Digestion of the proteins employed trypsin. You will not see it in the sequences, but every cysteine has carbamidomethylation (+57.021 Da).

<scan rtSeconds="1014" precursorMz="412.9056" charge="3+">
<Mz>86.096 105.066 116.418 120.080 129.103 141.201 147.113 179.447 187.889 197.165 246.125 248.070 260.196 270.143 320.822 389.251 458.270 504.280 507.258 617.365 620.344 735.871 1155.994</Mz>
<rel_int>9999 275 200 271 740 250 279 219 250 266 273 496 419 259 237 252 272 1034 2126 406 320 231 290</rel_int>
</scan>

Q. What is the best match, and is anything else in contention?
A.
1. KFLDIISCLK, 0.99

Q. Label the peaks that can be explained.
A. immonium L/I (86.096), immonium F (120.080), y1-18 (129.103), y1 (147.113), int. SC (248.070), y2 (260.196), b3 (389.251), b4 (504.280), y4 (507.258), b5 (617.365), y5 (620.344)

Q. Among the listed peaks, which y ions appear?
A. y1, y2, y4 and y5.

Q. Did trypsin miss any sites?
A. The count is 1, after K1.

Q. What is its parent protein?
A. Beta sliding clamp (dnaN, O25242, Helicobacter pylori), residues 74 to 83.